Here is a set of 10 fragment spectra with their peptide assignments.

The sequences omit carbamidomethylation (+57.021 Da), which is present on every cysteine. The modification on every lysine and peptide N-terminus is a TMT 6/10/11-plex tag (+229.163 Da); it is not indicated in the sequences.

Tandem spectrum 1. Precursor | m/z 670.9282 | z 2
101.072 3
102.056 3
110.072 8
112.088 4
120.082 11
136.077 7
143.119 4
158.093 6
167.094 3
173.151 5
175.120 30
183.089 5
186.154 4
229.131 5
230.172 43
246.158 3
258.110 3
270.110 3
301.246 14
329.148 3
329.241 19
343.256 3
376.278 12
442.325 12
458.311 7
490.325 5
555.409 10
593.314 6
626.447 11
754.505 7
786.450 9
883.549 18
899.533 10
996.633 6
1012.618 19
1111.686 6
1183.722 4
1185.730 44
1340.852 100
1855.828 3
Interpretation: VLLAQEIVAR - confident
Source protein: Tyrosine--tRNA ligase (tyrS, Q0KED1)
Location: 307-316
Ion assignments: 101.07 imm. Q, 102.06 imm. E, 112.09 imm. R-NH3, 158.09 y1-NH3, 175.12 y1, 229.13 y2-NH3, 230.17 tag ion, 246.16 y2, 301.25 a1, 329.15 int AQE, 329.24 b1, 442.33 b2, 458.31 y4, 555.41 b3, 626.45 b4, 754.51 b5, 786.45 y7, 883.55 b6, 899.53 y8, 996.63 b7, 1012.62 y9, 1340.85 precursor

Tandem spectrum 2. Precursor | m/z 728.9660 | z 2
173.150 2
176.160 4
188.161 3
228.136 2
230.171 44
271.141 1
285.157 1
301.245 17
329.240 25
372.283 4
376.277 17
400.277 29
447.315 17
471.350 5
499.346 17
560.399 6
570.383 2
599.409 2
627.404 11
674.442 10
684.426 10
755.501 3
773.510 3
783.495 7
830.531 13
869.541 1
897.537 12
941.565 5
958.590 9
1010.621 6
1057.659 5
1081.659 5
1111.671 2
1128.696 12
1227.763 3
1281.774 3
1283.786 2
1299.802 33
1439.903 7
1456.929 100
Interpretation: VAVQGVNIAK - confident
Source protein: Large ribosomal subunit protein uL24 (rplX, Q0K630)
Location: 32-41
Ion assignments: 228.14 int VQ, 230.17 tag ion, 271.14 int GVN, 285.16 int VQG, 301.25 a1, 329.24 b1, 372.28 a2, 376.28 y1, 400.28 b2, 447.32 y2, 471.35 a3, 499.35 b3, 560.40 y3, 599.41 a4, 627.40 b4, 674.44 y4, 684.43 b5, 755.50 a6, 773.51 y5, 783.50 b6, 830.53 y6, 869.54 a7, 897.54 b7, 941.57 y7-NH3, 958.59 y7, 1010.62 b8, 1057.66 y8, 1081.66 b9, 1111.67 y9-NH3, 1128.70 y9, 1456.93 precursor

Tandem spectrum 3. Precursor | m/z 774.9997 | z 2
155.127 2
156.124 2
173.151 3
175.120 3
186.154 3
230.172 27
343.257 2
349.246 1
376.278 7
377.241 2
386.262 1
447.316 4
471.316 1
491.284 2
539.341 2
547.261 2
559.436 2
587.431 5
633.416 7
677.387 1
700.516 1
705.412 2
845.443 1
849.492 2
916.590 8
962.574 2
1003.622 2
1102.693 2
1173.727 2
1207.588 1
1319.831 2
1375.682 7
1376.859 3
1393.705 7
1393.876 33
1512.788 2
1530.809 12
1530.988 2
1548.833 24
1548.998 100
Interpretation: KITDSVAK - probable
Source protein: GDP-mannose 4,6-dehydratase (gmd, Q0K7P5)
Location: 196-203
Ion assignments: 230.17 tag ion, 376.28 y1, 447.32 y2, 559.44 a1, 587.43 b1, 633.42 y4, 700.52 b2, 849.49 y6, 916.59 b4, 962.57 y7, 1003.62 b5, 1102.69 b6, 1173.73 b7, 1549.00 precursor

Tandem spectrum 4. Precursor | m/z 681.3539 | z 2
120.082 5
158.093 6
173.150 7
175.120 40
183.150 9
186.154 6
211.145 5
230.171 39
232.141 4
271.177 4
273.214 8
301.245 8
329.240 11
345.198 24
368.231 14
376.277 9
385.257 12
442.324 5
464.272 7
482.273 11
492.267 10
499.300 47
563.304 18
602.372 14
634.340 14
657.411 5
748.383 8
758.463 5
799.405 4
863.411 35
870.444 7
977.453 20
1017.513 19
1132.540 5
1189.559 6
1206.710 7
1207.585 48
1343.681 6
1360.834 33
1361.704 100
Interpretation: DFAANDNPIR - confident
Source protein: Phenylalanine--tRNA ligase beta subunit (pheT, Q0KBY8)
Location: 532-541
Ion assignments: 120.08 imm. F, 158.09 y1-NH3, 175.12 y1, 183.15 int PI-CO, 211.15 int PI, 230.17 tag ion, 271.18 y2-NH3, 345.20 b1, 368.23 y3-NH3, 385.26 y3, 464.27 a2, 482.27 y4-NH3, 492.27 b2, 499.30 y4, 563.30 b3, 634.34 b4, 748.38 b5, 799.41 y7, 863.41 b6, 870.44 y8, 977.45 b7, 1017.51 y9, 1361.70 precursor

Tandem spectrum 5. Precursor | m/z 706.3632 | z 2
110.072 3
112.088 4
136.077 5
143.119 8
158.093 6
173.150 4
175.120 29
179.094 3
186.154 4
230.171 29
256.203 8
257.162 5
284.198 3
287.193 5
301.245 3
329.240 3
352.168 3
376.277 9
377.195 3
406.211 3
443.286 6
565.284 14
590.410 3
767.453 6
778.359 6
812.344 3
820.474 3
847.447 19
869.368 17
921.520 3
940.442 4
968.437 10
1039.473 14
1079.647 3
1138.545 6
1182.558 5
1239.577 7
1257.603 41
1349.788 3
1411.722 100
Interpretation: GYDSCGVAVVR - confident
Source protein: Glutamine--fructose-6-phosphate aminotransferase [isomerizing] (glmS, Q0KF06)
Location: 28-38
Ion assignments: 112.09 imm. R-NH3, 136.08 imm. Y, 158.09 y1-NH3, 175.12 y1, 230.17 tag ion, 257.16 y2-NH3, 287.19 b1, 565.28 b3, 812.34 b5, 847.45 y8, 869.37 b6, 940.44 a7, 968.44 b7, 1039.47 b8, 1138.55 b9, 1411.72 precursor

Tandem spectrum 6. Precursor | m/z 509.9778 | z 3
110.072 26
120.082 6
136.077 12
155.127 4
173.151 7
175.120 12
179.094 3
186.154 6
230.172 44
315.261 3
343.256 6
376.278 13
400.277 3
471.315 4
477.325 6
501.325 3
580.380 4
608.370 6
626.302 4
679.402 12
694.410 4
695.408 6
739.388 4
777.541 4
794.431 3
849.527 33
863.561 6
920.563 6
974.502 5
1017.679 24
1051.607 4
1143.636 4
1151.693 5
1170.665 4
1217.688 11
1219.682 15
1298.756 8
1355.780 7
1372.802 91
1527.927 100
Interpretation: FKDAMTK - confident
Source protein: Carbamoyl phosphate synthase large chain (carB2, Q0K8Y0)
Location: 132-138
Ion assignments: 120.08 imm. F, 230.17 tag ion, 376.28 y1, 477.33 y2, 608.37 y3, 679.40 y4, 794.43 y5, 849.53 b3, 920.56 b4, 1051.61 b5, 1151.69 y6, 1527.93 precursor

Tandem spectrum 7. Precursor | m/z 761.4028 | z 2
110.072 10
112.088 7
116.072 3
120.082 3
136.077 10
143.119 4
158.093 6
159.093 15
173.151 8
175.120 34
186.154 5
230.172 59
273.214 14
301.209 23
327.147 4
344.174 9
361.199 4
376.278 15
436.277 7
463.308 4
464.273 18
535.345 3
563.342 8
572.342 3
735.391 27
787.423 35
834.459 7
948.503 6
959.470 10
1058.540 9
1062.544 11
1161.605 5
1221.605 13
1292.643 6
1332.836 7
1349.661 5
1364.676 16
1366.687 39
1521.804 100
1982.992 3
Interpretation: AYVGDVGGNVWR - confident
Source protein: Pilus assembly protein PilY (pilY1, Q0KEK2)
Location: 825-836
Ion assignments: 112.09 imm. R-NH3, 136.08 imm. Y, 158.09 y1-NH3, 159.09 imm. W, 175.12 y1, 230.17 tag ion, 273.21 a1, 301.21 b1, 344.17 y2-NH3, 361.20 y2, 436.28 a2, 464.27 b2, 535.35 a3, 563.34 b3, 735.39 b5, 787.42 y7, 834.46 b6, 948.50 b8, 959.47 y9, 1058.54 y10, 1062.54 b9, 1161.61 b10, 1221.61 y11, 1521.80 precursor

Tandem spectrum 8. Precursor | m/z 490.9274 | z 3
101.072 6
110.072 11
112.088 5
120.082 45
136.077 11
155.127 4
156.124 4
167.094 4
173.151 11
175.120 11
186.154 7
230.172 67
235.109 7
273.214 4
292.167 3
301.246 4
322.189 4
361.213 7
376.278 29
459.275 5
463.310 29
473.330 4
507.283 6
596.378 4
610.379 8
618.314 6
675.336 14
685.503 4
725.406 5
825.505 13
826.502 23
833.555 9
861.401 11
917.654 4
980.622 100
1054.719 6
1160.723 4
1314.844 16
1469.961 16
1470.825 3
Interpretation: MEQGADFSK - confident
Source protein: ABC-type transporter, periplasmic component: HAAT family (livK2, Q0K7B6)
Location: 306-314
Ion assignments: 101.07 imm. Q, 120.08 imm. F, 230.17 tag ion, 361.21 b1, 376.28 y1, 463.31 y2, 610.38 y3, 618.31 b3, 675.34 b4, 725.41 y4, 861.40 b6

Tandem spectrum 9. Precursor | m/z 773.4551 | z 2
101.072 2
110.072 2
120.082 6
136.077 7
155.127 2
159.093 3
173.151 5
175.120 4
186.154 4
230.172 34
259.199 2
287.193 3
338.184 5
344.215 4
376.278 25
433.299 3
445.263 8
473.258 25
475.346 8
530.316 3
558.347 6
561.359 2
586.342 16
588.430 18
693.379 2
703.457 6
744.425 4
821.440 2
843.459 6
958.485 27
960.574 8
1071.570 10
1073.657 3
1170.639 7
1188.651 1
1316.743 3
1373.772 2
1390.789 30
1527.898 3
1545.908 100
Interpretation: GGEIWADLVK - confident
Source protein: DctP family TRAP transporter solute-binding subunit (H16_A1328, Q0KC03)
Location: 48-57
Ion assignments: 159.09 imm. W, 230.17 tag ion, 259.20 a1, 287.19 b1, 344.22 b2, 376.28 y1, 445.26 a3, 473.26 b3, 475.35 y2, 558.35 a4, 586.34 b4, 588.43 y3, 703.46 y4, 843.46 b6, 958.49 b7, 960.57 y6, 1071.57 b8, 1073.66 y7, 1170.64 b9, 1545.91 precursor

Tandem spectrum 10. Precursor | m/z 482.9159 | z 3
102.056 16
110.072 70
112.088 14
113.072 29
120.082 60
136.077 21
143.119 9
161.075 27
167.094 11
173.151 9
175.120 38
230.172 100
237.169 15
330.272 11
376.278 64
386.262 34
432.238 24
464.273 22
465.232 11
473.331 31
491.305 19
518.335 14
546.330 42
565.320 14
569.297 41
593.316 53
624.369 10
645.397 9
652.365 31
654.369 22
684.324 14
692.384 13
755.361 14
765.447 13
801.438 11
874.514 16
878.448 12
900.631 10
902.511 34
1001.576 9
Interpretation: SFEVADHAWR - confident
Ion assignments: 102.06 imm. E, 110.07 imm. H, 112.09 imm. R-NH3, 120.08 imm. F, 175.12 y1, 230.17 tag ion, 432.24 y3, 464.27 b2, 565.32 a3, 569.30 y4, 593.32 b3, 684.32 y5, 692.38 b4, 755.36 y6, 878.45 b6

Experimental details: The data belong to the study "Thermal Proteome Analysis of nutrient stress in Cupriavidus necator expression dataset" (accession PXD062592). Origin (species): Cupriavidus necator H16. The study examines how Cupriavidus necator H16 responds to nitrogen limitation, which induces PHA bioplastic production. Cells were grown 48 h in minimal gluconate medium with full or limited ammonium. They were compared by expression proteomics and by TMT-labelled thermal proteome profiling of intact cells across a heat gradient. The protease used was trypsin. Instrument: Q Exactive. Fragments with a clear isotope pattern were recalculated as singly charged ions.